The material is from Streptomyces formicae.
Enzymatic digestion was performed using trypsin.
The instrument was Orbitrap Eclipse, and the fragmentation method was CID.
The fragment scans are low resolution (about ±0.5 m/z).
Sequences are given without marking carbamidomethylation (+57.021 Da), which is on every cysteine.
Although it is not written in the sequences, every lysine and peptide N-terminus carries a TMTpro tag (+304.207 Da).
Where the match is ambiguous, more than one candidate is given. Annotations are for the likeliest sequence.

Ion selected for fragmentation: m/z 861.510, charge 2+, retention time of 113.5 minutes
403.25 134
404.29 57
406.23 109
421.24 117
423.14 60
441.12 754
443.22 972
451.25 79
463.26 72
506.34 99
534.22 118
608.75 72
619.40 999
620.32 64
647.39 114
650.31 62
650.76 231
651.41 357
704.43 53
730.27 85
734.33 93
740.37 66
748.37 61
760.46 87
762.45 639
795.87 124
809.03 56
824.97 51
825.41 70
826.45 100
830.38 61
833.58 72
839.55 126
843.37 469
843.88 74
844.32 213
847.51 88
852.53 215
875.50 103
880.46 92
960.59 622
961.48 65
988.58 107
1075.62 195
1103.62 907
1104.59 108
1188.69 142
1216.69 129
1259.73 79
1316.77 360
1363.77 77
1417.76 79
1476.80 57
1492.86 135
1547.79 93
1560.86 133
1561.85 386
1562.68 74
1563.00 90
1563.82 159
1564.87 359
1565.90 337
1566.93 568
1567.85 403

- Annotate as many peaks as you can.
  - 406.23: b1
- 463.26: b2
- 506.34: y4 or a3
- 534.22: b3
- 619.40: y5
- 620.32: y5 iso1
- 647.39: b4
- 734.33: y6
- 762.45: b5
- 830.38: y7-NH3
- 847.51: y7
- 852.53: p-H2O++
- 875.50: b6
- 960.59: y8
- 961.48: y8 iso1
- 988.58: b7
- 1075.62: y9
- 1103.62: b8
- 1104.59: b8 iso1
- 1188.69: y10
- 1216.69: b9
- 1259.73: y11
- 1316.77: y12
- 1363.77: b10
- 1476.80: b11
- 1547.79: b12

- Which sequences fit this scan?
  - TGALDLLDLFLAR (almost certain)

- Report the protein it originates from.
  TPR repeat (KY5_3498c, A0A291QAG2), residues 523 to 535.

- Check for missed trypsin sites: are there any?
  No missed cleavages.

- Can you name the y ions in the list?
  y5, y6, y7, y8, y9, y10, y11 and y12.

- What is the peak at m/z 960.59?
  You are looking at y8 at m/z 960.59, which corresponds to the last 8 residues (LLDLFLAR), charge 1+.